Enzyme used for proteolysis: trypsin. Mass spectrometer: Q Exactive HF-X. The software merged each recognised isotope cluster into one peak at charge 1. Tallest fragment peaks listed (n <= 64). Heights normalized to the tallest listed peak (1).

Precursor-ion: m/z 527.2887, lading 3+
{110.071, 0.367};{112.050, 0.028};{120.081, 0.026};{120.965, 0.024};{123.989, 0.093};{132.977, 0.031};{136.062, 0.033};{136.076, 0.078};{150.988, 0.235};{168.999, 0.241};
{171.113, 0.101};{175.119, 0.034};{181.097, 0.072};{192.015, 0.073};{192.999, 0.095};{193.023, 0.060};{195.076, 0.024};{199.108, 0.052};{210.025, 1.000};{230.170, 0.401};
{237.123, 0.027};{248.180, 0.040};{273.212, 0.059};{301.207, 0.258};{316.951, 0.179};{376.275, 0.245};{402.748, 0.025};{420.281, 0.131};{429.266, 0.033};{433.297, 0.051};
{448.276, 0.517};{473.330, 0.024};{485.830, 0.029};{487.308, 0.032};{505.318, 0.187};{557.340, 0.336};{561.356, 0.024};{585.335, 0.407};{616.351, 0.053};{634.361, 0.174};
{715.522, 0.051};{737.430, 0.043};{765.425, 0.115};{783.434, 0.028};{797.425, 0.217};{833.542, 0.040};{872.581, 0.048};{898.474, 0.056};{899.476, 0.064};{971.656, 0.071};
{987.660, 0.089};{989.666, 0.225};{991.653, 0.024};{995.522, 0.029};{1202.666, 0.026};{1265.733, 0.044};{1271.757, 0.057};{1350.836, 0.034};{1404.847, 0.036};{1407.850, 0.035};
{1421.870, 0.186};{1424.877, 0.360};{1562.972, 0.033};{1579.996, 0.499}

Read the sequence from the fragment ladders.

Precursor at m/z 527.2887 and 3+, hence neutral mass 1578.844 Da.

y series, read from the C-terminus, beginning at water plus a proton (19.018):
y1 376.275: +357.257 = K(+229.16)
y2 505.318: +129.043 = E
y3 634.361: +129.043 = E
y4 797.425: +163.064 = Y
y5 898.474: +101.049 = T
y6 995.522: +97.048 = P
Going from the last y ion to the whole peptide (MH+): 584.33 = an unresolved gap

Reading the b ions from the N-terminus, with a proton (1.007) as the start:
b1 301.207: +300.200 = A with the terminal +229.16
b2 448.276: +147.069 = F
b3 585.335: +137.059 = H
b5 783.434: +198.099 = a gap that could be P + T

The sequence assigned to this spectrum is [+229.1629]-AFHPTYEEK[+229.1629], and its computed mass is 1578.845 Da.

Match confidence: 99%
Fragment matches: 376.275 is y1; 505.318 is y2; 634.361 is y3; 797.425 is y4; 898.474 is y5; 995.522 is y6; 301.207 is b1; 448.276 is b2; 585.335 is b3; 783.434 is b5; 487.308 is y2-H2O; 616.351 is y3-H2O; 765.425 is b5-H2O; 273.212 is a1; 420.281 is a2; 557.340 is a3; 110.071 is immonium H; 120.081 is immonium F; 136.076 is immonium Y; 230.170 is intact tag; 899.476 is y5 isotope